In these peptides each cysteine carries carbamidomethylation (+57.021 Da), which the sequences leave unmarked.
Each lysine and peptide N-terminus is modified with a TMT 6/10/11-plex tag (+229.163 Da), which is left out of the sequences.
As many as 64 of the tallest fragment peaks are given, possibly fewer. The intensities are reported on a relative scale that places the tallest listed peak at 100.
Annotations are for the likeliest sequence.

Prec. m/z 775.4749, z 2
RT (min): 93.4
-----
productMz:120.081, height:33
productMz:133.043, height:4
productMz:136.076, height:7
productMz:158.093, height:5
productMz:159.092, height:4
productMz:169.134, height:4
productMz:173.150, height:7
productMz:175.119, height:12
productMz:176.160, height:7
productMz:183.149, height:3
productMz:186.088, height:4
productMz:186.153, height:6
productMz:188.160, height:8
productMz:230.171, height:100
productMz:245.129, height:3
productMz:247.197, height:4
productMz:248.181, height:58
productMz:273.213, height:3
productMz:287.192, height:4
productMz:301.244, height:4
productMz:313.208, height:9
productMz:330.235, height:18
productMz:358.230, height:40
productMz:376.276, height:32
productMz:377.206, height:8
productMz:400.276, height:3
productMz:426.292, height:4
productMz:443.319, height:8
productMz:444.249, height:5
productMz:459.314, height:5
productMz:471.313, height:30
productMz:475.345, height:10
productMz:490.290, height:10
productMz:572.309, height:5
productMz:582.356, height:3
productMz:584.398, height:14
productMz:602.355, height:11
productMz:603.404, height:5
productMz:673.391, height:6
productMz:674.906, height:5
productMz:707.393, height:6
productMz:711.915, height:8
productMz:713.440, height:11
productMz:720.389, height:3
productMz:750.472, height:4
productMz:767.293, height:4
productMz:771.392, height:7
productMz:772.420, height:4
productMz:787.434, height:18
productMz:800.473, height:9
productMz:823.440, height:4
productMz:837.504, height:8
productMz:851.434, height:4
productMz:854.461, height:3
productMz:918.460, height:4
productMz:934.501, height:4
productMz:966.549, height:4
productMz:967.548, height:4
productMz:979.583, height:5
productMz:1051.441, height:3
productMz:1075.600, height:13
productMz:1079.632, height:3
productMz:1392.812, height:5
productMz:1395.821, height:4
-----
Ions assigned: 376.276 is y_1 | 475.345 is y_2 | 603.404 is y_3 | 750.472 is y_4 | 837.504 is y_5 | 966.549 is y_6 | 1079.632 is y_7 | 358.230 is b_1 | 471.313 is b_2 | 584.398 is b_3 | 713.440 is b_4 | 800.473 is b_5 | 1075.600 is b_7 | 330.235 is a_1 | 443.319 is a_2 | 120.081 is F immonium | 230.171 is whole tag | 967.548 is y_6 iso1
Rank 1: QLLESFQVK (firm, 99%)
Mods: only the fixed ones; Chemical formula: C66[13C]8H122N14[15N]2O19; Calculated mass: 1548.9281 Da; Explained intensity: 53%; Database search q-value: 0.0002; Organism: Mus musculus; Order not fixed by the main ion series: none

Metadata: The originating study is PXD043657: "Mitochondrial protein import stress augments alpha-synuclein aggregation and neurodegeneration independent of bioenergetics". Sample organism: Mus musculus. The sample: material: spinal cord, Triton X-100 insoluble fraction; extract: 0.5% Triton X-100 insoluble fraction. The proteins underwent trypsin digestion. MS instrument: Orbitrap Fusion Lumos.